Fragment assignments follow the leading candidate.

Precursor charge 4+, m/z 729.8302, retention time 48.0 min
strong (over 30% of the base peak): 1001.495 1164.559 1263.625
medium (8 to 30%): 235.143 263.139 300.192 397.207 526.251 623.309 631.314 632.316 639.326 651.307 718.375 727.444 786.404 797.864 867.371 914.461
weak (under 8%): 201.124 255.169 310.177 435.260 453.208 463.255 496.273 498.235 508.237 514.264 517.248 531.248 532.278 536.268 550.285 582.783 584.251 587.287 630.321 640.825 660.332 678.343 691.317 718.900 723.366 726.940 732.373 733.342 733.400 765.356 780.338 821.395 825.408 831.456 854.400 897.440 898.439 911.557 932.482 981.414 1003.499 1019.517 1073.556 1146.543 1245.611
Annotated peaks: b4 = 453.208 | y5 = 536.268 | b5 = 584.251 | b10²⁺ = 587.287 | b12²⁺ = 733.342 | y7 = 780.338 | b13²⁺ = 797.864 | b14²⁺ = 854.400 | y8 = 867.371 | y9 = 981.414
Likeliest peptide: HLSDMPIHELEYELNNNSEDNTSSK
P(correct): 0.90
Modified residues: none | Calculated mass: 2915.2879 Da | Precursor error: +1.3 ppm | Share of listed intensity explained: 9% | Taxon: Arabidopsis thaliana | Measured neutral mass: 2915.292 Da

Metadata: Origin (species): Arabidopsis thaliana. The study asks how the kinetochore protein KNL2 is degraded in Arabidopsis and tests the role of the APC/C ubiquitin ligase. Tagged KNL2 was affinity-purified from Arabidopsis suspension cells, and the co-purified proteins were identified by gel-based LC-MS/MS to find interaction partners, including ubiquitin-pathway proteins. Conditions of this sample: extract: IgG bead affinity purification, in-gel tryptic digest. Digested with trypsin. MS used: maXis.